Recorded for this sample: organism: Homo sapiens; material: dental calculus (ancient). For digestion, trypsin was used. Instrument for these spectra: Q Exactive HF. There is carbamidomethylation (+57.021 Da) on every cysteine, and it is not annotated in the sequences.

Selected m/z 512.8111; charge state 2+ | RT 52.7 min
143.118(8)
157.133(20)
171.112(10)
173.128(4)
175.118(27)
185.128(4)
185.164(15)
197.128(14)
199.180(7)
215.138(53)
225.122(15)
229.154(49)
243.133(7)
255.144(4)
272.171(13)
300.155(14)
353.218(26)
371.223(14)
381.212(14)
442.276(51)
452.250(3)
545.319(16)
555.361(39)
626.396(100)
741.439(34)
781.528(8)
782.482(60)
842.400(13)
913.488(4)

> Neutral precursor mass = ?
Applying (m/z − 1.00728) × 2 yields 1023.608 Da.

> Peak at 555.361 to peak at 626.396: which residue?
The observed gap, 71.035, agrees with the residue mass of alanine (A), 71.037.

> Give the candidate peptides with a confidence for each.
ELGVALGLPR
Reliability: very high, 99%
Other contenders: none

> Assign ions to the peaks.
143.12,internal LG-CO
157.13,internal AL-CO
171.11,internal LG
175.12,y1+
185.13,internal AL
215.14,a2+
225.12,b2-H2O+
243.13,b2+
255.14,y2-NH3+
272.17,y2+
300.16,b3+
381.21,b4-H2O+
442.28,y4+
452.25,b5-H2O+
555.36,y5+
626.40,y6+
782.48,y8+